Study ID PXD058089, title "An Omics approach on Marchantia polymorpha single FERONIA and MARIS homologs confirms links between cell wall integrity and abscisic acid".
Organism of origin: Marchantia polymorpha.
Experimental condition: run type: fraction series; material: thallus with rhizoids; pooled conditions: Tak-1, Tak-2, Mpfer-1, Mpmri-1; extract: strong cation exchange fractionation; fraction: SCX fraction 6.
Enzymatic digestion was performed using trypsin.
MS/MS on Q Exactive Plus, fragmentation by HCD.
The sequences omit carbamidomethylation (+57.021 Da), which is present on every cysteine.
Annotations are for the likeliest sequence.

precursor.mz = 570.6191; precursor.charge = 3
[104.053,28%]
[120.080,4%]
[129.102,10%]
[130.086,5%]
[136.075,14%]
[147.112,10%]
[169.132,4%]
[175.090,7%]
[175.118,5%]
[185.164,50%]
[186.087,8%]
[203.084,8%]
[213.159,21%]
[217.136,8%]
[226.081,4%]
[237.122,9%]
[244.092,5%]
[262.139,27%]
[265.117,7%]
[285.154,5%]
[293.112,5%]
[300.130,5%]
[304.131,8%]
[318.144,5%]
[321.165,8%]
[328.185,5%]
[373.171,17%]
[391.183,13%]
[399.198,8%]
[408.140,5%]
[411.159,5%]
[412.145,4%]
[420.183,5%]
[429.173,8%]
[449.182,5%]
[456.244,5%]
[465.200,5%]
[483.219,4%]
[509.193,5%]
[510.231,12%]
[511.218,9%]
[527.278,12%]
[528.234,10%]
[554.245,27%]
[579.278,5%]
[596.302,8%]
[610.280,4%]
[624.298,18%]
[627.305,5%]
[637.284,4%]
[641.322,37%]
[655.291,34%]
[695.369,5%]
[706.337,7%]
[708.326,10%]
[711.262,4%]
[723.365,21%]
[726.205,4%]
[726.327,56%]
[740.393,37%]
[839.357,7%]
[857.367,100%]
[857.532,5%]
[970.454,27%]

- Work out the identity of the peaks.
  {"147.11": "y1", "262.14": "y2", "391.18": "y3", "554.25": "y4", "655.29": "y5", "726.33": "y6", "857.37": "y7", "970.45": "y8", "213.16": "b2", "456.24": "b4", "527.28": "b5", "641.32": "b6", "740.39": "b7", "129.10": "y1-H2O", "130.09": "y1-NH3", "373.17": "y3-H2O", "637.28": "y5-H2O", "839.36": "y7-H2O", "420.18": "y7-H2O²⁺", "624.30": "b6-NH3", "723.37": "b7-NH3", "185.16": "a2", "175.09": "internal MA-CO", "186.09": "internal NA", "203.08": "internal MA", "226.08": "internal EN-H2O", "237.12": "internal TY-CO", "244.09": "internal EN", "265.12": "internal TY", "285.15": "internal ANV", "293.11": "internal YE", "300.13": "internal NAN", "304.13": "internal MAT", "399.20": "internal NANV", "408.14": "internal YED", "429.17": "internal ENAN", "465.20": "internal ATYE", "104.05": "immonium M", "136.08": "immonium Y"}

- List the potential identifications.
  VIENANVIMATYEDK, secure

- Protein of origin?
  Tr-type G domain-containing protein (AXG93_1040s1360, A0A176VGF7), residues 181 to 195.

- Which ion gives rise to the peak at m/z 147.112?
  m/z 147.112 is assigned as y1, that is, the last residue (K), charge 1+.

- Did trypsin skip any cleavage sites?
  Count: 0.

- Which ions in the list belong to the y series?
  y1, y2, y3, y4, y5, y6, y7 and y8.